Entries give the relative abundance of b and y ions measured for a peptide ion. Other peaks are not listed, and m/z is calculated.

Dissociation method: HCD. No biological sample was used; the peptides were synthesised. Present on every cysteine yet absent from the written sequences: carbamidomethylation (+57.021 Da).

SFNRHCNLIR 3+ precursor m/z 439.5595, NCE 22
175.12 60 y1
235.11 80 b2
253.13 20 b4^2
288.20 50 y2
321.66 160 b5^2
338.18 130 y5^2
401.29 70 y3
401.67 130 b6^2
406.71 40 y6^2
458.70 120 b7^2
484.76 50 y7^2
505.25 40 b4
515.24 90 b8^2
515.33 150 y4
541.79 999 y8^2
571.78 40 b9^2
615.32 130 y9^2
642.31 110 b5
675.36 160 y5
812.42 20 y6

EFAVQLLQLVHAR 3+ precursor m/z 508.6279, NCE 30
175.12 172 y1
246.16 224 y2
277.12 276 b2
298.19 52 y5^2
348.16 138 b3
362.22 276 y6^2
383.21 861 y3
418.76 517 y7^2
475.30 672 y8^2
482.28 706 y4
539.33 999 y9^2
588.86 465 y10^2
595.37 740 y5
624.38 448 y11^2
688.37 86 b6
723.43 964 y6
836.51 740 y7
949.59 327 y8
1077.65 52 y9

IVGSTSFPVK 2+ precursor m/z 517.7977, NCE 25
213.16 320 b2
270.18 20 b3
343.23 60 y3
461.26 30 y9^2
490.30 10 y4
577.33 20 y5
678.38 40 y6
765.41 40 y7
822.44 999 y8
921.50 130 y9

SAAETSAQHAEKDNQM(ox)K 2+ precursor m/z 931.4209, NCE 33
159.08 533 b2
230.11 766 b3
294.15 677 y2
359.16 466 b4
442.20 444 b9^2
460.20 344 b5
536.25 833 y4
558.76 111 y9^2
618.27 100 b7
651.28 633 y5
658.31 166 y11^2
701.82 178 y12^2
720.82 211 b14^2
746.33 178 b8
752.35 888 y13^2
779.37 455 y6
784.85 544 b15^2
852.39 422 y15^2
858.37 355 b16^2
883.39 999 b9
908.41 477 y7
954.43 655 b10
979.45 866 y8
1083.47 821 b11
1116.51 855 y9
1211.57 422 b12
1326.59 577 b13
1402.64 155 y12
1440.64 355 b14

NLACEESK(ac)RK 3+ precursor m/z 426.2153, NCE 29
147.11 30 y1
228.13 90 b2
280.68 70 y4^2
299.17 10 b3
303.21 20 y2
345.20 90 y5^2
409.72 130 y6^2
473.32 30 y3
489.74 749 y7^2
525.26 999 y8^2
560.35 140 y4
581.80 120 y9^2
689.39 160 y5
818.44 240 y6
978.47 30 y7

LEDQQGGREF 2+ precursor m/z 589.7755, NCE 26
166.09 50 y1
243.13 609 b2
295.13 20 y2
358.16 170 b3
411.20 40 y7^2
442.71 20 b8^2
451.23 30 y3
468.71 130 y8^2
486.22 140 b4
507.24 200 b9^2
508.25 140 y4
533.23 70 y9^2
565.27 809 y5
614.28 160 b5
671.30 20 b6
693.33 480 y6
821.39 200 y7
884.42 80 b8
936.42 999 y8
1013.46 40 b9
1065.46 160 y9

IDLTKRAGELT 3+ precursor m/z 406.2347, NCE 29
120.07 999 y1
229.12 460 b2
233.15 60 y2
342.20 50 b3
387.73 30 y7^2
428.26 30 b8^2
438.25 80 y8^2
443.25 20 b4
492.78 579 b9^2
494.79 170 y9^2
549.32 100 b10^2
552.31 490 y10^2
646.35 30 y6
727.45 10 b6
774.45 70 y7
875.49 90 y8
984.55 380 b9

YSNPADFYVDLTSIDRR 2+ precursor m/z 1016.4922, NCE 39
175.12 999 y1
251.10 190 b2
331.22 709 y2
365.15 120 b3
462.20 60 b4
619.33 100 y10^2
646.36 70 y5
692.86 739 y11^2
747.41 40 y6
750.38 50 y12^2
834.42 330 y14^2
860.49 220 y7
891.44 70 y15^2
975.52 60 y8
1237.65 60 y10

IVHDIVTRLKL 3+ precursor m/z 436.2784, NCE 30
132.10 90 y1
213.16 100 b2
260.20 50 y2
350.22 80 b3
365.25 20 y6^2
421.79 30 y7^2
465.25 130 b4
467.78 30 b8^2
479.31 100 y8^2
529.38 20 y4
547.84 999 y9^2
578.33 40 b5
588.37 30 b10^2
597.37 240 y10^2
630.43 170 y5
729.50 220 y6
842.58 200 y7
957.61 290 y8

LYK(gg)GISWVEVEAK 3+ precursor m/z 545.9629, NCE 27
147.11 120 y1
218.15 110 y2
277.15 90 b2
337.69 100 y6^2
347.19 50 y3
446.26 250 y4
519.29 110 b3
575.30 999 y5
576.31 290 b4
674.37 949 y6
680.37 170 y11^2
689.40 240 b5
761.90 160 y12^2
776.43 210 b6
860.45 210 y7
947.48 150 y8
962.51 280 b7

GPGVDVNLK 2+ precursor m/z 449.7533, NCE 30
147.11 90 y1
155.08 390 b2
212.10 240 b3
260.20 90 y2
311.17 50 b4
374.24 140 y3
421.24 529 y8^2
473.31 180 y4
588.34 539 y5
687.40 160 y6
744.43 999 y7

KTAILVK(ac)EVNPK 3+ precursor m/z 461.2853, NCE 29
147.11 70 y1
230.15 30 b2
244.17 509 y2
301.19 30 b3
358.21 250 y3
378.72 370 y6^2
398.77 30 b7^2
414.27 460 b4
428.25 170 y7^2
457.28 370 y4
484.79 20 y8^2
527.36 879 b5
586.32 899 y5
626.42 350 b6
756.43 999 y6
796.53 40 b7
855.49 210 y7
925.57 40 b8
968.58 20 y8

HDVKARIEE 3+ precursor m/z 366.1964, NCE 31
148.06 220 y1
240.63 30 b4^2
253.09 999 b2
276.15 40 b5^2
352.16 180 b3
354.20 340 b6^2
373.21 120 y6^2
422.75 60 y7^2
475.26 180 b8^2
480.26 60 b4
546.29 100 y4
617.33 480 y5
745.42 130 y6

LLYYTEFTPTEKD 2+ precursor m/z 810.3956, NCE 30
134.04 20 y1
227.18 899 b2
262.14 170 y2
390.24 320 b3
391.18 80 y3
492.23 50 y4
553.30 10 b4
589.28 999 y5
615.78 20 y10^2
654.35 20 b5
690.33 310 y6
697.31 10 y11^2
783.39 20 b6
837.40 300 y7
966.44 260 y8
1067.49 669 y9
1230.55 490 y10
1393.62 460 y11
1506.70 40 y12